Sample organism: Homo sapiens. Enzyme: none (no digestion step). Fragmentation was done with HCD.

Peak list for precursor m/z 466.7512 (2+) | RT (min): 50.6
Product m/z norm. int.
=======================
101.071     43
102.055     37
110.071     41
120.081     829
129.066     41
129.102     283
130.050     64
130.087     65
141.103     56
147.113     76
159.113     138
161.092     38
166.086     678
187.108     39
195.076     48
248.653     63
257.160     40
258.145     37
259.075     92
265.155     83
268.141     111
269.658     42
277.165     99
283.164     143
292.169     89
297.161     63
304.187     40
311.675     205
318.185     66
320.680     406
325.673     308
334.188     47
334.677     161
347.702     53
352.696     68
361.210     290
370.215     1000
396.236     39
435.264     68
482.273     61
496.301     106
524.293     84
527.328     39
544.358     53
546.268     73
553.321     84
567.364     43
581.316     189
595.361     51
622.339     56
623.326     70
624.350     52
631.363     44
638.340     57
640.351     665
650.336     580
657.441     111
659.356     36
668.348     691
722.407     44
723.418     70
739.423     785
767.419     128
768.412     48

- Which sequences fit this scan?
  1) [Gln->pyro-Glu]-QRKGAGSVF (confident, 99%)

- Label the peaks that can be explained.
  101.071: Imm-Q; 120.081: Imm-F; 166.086: y1; 257.160: int KGA; 265.155: y2; 268.141: b2; 325.673: b7-H2O^2+; 334.677: b7^2+; 396.236: b3; 496.301: a5; 524.293: b5; 553.321: a6; 581.316: b6; 640.351: a7; 650.336: b7-H2O; 668.348: b7; 739.423: a8; 767.419: b8

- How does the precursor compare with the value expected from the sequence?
  The mass error is +0.3 ppm, as the calculated m/z is 466.7511.

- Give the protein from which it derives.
  Large ribosomal subunit protein uL2 (RPL8, P62917), residues 8 to 16.

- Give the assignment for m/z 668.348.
  m/z 668.348 is identified as b7, representing the first 7 residues (QRKGAGS), charge 1+.

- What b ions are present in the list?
  b2, b3, b5, b6, b7 and b8.